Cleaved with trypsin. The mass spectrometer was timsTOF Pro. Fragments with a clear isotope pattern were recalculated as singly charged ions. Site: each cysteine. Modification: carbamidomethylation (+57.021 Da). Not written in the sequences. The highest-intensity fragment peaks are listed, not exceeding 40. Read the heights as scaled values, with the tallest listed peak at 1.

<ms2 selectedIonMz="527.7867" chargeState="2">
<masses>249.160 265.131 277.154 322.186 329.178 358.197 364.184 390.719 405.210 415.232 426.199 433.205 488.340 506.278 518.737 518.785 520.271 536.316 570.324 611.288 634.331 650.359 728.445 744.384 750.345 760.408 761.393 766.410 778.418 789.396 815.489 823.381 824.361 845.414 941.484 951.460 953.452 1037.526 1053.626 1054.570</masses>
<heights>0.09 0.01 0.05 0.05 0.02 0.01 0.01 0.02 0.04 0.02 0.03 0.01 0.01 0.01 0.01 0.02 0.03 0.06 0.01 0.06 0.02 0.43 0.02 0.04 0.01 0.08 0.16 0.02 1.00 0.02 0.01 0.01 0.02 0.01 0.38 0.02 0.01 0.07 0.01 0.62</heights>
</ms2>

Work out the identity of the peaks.
322.186 [y2 +FR], 536.316 [y3 +K(+86.04)], 650.359 [y4 +N], 778.418 [y5 +Q], 941.484 [y6 +Y], 277.154 [b2 +LY], 405.210 [b3 +Q], 761.393 [y5-NH3], 358.197 [b5-H2O²⁺], 249.160 [a2], 518.785 [prec-H2O²⁺], 1054.570 [prec], 329.178 [int(NK(+86.04))]

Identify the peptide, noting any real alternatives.
LYQNK(+86.04)FR
Chance of being right: 0.90

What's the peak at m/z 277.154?
m/z 277.154 is identified as b2, representing the first 2 residues (LY), charge 1+.